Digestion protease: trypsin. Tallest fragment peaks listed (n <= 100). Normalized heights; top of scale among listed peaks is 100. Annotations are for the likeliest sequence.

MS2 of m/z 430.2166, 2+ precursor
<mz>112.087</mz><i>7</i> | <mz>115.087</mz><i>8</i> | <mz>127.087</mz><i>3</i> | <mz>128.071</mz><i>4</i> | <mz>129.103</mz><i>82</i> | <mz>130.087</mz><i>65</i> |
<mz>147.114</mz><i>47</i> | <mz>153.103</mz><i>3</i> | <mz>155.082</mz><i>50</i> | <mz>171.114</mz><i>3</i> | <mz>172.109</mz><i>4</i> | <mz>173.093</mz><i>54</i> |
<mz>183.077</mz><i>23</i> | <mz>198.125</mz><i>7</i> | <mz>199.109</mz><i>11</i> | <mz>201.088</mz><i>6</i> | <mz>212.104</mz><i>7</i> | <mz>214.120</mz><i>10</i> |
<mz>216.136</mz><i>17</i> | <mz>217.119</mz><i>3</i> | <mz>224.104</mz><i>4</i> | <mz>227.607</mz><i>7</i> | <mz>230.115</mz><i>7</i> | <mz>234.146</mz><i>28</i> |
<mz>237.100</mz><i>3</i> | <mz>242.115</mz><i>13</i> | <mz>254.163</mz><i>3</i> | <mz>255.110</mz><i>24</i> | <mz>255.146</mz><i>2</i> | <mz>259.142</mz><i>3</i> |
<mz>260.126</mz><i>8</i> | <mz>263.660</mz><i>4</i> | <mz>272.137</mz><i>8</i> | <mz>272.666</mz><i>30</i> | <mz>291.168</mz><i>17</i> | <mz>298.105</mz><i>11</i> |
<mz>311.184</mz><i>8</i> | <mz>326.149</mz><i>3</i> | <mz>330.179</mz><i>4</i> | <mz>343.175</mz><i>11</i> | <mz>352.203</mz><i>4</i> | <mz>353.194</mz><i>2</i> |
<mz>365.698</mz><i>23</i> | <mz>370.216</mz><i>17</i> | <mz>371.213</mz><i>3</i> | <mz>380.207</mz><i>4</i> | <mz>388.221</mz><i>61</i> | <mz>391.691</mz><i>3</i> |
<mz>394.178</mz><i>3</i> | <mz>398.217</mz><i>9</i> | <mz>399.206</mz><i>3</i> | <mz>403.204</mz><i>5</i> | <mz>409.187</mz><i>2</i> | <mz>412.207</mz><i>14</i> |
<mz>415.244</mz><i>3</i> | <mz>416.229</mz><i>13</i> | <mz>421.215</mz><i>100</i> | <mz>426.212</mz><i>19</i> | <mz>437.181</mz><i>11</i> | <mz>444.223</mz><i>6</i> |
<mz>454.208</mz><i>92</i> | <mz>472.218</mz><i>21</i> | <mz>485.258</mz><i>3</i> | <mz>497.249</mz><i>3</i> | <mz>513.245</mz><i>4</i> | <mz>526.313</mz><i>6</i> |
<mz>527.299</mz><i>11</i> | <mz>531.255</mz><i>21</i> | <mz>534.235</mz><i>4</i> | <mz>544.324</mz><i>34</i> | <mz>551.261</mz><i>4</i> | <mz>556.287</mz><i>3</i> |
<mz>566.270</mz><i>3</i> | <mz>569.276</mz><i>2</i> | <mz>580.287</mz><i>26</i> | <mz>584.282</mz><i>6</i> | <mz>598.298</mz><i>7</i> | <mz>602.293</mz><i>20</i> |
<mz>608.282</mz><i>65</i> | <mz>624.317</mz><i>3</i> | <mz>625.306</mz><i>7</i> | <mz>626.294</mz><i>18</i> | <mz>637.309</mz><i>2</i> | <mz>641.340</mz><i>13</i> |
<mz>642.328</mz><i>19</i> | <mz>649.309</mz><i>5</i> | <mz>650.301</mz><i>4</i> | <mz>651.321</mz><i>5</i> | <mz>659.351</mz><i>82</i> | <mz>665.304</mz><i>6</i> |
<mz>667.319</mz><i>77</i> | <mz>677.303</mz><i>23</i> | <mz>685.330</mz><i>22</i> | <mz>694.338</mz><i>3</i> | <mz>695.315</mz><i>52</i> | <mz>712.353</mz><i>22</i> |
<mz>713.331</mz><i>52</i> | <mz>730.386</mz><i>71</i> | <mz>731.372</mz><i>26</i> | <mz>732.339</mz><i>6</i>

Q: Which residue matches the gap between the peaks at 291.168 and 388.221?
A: Subtraction gives 97.053, which matches the residue mass of proline (P) (97.053).

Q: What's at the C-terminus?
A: That is lysine (K).

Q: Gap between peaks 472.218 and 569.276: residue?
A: The gap equals 97.058 and corresponds to proline (P), which has a residue mass of 97.053.

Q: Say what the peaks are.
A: 147.11 is y1, 234.15 is y2, 291.17 is y3, 388.22 is y4, 544.32 is y5, 272.67 is y5++, 659.35 is y6, 330.18 is y6++, 730.39 is y7, 365.70 is y7++, 201.09 is b2, 472.22 is b4, 569.28 is b5, 626.29 is b6, 713.33 is b7, 129.10 is y1-H2O, 130.09 is y1-NH3, 216.14 is y2-H2O, 217.12 is y2-NH3, 526.31 is y5-H2O, 527.30 is y5-NH3, 263.66 is y5-H2O++, 641.34 is y6-H2O, 642.33 is y6-NH3, 183.08 is b2-H2O, 298.11 is b3-H2O, 454.21 is b4-H2O, 227.61 is b4-H2O++, 551.26 is b5-H2O, 608.28 is b6-H2O, 695.32 is b7-H2O, 173.09 is a2, 444.22 is a4, 598.30 is a6, 685.33 is a7, 421.22 is precursor-H2O++, 127.09 is PG-CO internal, 155.08 is PG internal, 224.10 is PGS-H2O internal, 242.12 is PGS internal, 254.16 is RP internal, 272.14 is DR internal, 311.18 is RPG internal, 343.18 is ADR internal, 398.22 is RPGS internal, 426.21 is DRPG internal, 112.09 is immonium R-NH3

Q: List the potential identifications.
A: EADRPGSK (prob. 0.99)